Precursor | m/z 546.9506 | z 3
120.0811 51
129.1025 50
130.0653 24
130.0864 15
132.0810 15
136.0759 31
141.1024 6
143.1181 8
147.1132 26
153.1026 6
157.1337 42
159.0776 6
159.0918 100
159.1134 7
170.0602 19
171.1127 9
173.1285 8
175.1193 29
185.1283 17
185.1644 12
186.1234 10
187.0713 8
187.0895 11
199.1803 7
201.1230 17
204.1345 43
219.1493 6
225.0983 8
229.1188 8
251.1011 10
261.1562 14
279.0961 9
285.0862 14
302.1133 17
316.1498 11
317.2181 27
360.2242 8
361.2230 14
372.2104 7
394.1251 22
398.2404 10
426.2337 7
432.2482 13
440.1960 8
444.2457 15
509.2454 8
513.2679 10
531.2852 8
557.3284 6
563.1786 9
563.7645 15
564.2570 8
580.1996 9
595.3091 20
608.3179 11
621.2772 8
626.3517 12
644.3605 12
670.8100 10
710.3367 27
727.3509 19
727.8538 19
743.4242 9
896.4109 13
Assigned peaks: 129.1025 is y1-H2O; 130.0864 is y1-NH3; 136.0759 is imm Y; 147.1132 is y1; 159.0918 is imm W; 159.1134 is y3 2+; 186.1234 is y2-H2O; 204.1345 is y2; 316.1498 is int. SLD; 317.2181 is y3; 394.1251 is int. DYD; 426.2337 is b4-H2O; 432.2482 is y4; 440.1960 is y7-NH3 2+; 444.2457 is b4; 557.3284 is b5; 595.3091 is y5; 626.3517 is b6-H2O; 644.3605 is b6; 710.3367 is y6; 743.4242 is b7; 896.4109 is y7
Leading candidate: KSLDISVWDYDIGK (0.99)
Mass error: -0.1 ppm; Explained intensity: 47%; Backbone bonds with an ion: 10 of 13; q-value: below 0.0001; Protein's organism: Felis catus; Stretches of unproven order: K1-D4

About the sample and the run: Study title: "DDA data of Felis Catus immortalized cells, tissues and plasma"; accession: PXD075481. organism=Felis catus. Conditions of this sample: material: brain tissue; health: healthy. Digestion of the proteins employed trypsin. Note that the data were acquired on Q Exactive HF with HCD fragmentation.